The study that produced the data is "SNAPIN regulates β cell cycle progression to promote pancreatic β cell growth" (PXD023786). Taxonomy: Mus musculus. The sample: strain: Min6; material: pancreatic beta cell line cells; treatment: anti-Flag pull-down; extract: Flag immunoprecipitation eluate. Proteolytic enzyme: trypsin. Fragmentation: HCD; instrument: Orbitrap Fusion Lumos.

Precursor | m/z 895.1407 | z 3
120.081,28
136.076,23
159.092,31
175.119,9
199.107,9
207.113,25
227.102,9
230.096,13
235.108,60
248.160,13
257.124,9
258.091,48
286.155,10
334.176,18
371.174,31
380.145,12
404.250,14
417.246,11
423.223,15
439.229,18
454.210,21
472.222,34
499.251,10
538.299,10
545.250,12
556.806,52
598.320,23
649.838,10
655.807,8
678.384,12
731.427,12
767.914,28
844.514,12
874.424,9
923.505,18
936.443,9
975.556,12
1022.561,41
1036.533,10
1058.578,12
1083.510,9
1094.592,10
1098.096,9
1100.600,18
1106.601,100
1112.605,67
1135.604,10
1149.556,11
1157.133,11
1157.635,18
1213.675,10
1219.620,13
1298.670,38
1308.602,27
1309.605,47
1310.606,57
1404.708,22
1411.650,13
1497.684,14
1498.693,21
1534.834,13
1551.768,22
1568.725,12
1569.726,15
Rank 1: PC[Carbamidomethyl]LTPAPTPTIPPIDPDVLRDLER, probable, 90%
Modified residues: carbamidomethylation on C2; Chemical formula: C119H195N31O37S; Mass error: -1.8 ppm; From protein: BLOC-1-related complex subunit 6 (Borcs6, Q9D6W8); Residues: 246-269; Species: Mus musculus; Measured neutral mass: 2682.400 Da; Residues the ladder does not order: P1-C2, P5-A6, P7-T8, P9-I11, P12-D15, P16-D21, L22-E23
Interpreted peaks: y1 = 175.119, internal-TP = 199.107, a2 = 230.096, b2 = 258.091, b3 = 371.174, y3 = 417.246, internal-PPID = 423.223, b4-H2O = 454.210, b4 = 472.222, y9²⁺ = 556.806, y13²⁺ = 767.914, y16²⁺ = 923.505, y18²⁺ = 1022.561, y9-H2O = 1094.592, y20-NH3²⁺ = 1098.096, y20²⁺ = 1106.601, y9 = 1112.605, y21²⁺ = 1157.133, y21²⁺ M+1 = 1157.635, y22²⁺ = 1213.675, y13 = 1534.834